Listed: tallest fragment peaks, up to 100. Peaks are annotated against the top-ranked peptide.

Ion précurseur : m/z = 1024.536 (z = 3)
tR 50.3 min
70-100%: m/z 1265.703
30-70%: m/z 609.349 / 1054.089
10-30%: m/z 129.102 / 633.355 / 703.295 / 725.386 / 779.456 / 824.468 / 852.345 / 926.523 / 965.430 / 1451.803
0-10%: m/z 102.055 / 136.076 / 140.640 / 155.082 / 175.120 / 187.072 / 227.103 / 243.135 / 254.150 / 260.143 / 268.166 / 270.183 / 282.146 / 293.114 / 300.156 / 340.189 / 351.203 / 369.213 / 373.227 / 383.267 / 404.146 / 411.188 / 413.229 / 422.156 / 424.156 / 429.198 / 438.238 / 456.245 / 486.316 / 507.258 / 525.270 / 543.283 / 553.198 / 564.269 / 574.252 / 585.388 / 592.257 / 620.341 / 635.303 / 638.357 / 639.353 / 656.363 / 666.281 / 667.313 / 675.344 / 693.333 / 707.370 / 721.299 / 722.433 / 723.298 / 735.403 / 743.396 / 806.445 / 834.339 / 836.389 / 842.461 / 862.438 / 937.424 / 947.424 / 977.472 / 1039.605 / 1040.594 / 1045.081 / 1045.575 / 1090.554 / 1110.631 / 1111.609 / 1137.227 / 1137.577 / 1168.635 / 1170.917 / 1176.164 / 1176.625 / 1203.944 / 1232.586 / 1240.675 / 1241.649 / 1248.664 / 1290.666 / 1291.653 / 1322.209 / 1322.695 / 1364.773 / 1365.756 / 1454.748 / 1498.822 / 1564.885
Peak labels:
102.055  a1
136.076  imm Y
155.082  PG internal
175.120  y1
187.072  b2
227.103  PE internal
243.135  IE internal
268.166  IPG internal
282.146  b3-H2O
293.114  EY internal
300.156  b3
340.189  PEI internal
369.213  PGIT internal
404.146  EYE-H2O internal
411.188  b4-H2O
413.229  y3
422.156  EYE internal
424.156  YEM internal
429.198  b4
456.245  PGITS internal
553.198  EYEM internal
564.269  a5
574.252  b5-H2O
592.257  b5
609.349  y5
633.355  y11^2
703.295  b6-H2O
721.299  b6
722.433  y6
779.456  y7
834.339  b7-H2O
852.345  b7
926.523  y8
947.424  b8-H2O
965.430  b8
1039.605  y9
1045.081  y20-H2O^2
1045.575  y20-NH3^2
1054.089  y20^2
1110.631  y21^2
1232.586  b11
1240.675  y23^2
1248.664  y11-NH3
1265.703  y11
1322.209  y24^2
1364.773  y12
1451.803  y13
1564.885  y14
Match: EGIEYEMIPGITSSISVPEIFGIPVTHR
Certainty: near certain
Close rivals: none found
Modified residues: none
Elemental formula: C139H219N33O43S
Bond coverage: 19 of 27
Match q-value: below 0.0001
From protein: uroporphyrinogen-III C-methyltransferase (cobA, Q6LYM4)
Residues whose order the peaks leave open: E1-G2, P9-I11, T12-S14, P18-E19, P24-V25, T26-H27

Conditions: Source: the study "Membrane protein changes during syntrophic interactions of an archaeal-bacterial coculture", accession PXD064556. Species listed for the study: Nitratidesulfovibrio vulgaris str. Hildenborough and Methanococcus maripaludis S2. Recorded for this sample: treatment: monoculture; material: whole cells; medium: CCMA medium, anaerobic, 37 °C; time: stationary phase. Digestion was done with trypsin. These are HCD spectra acquired on Orbitrap Exploris 480.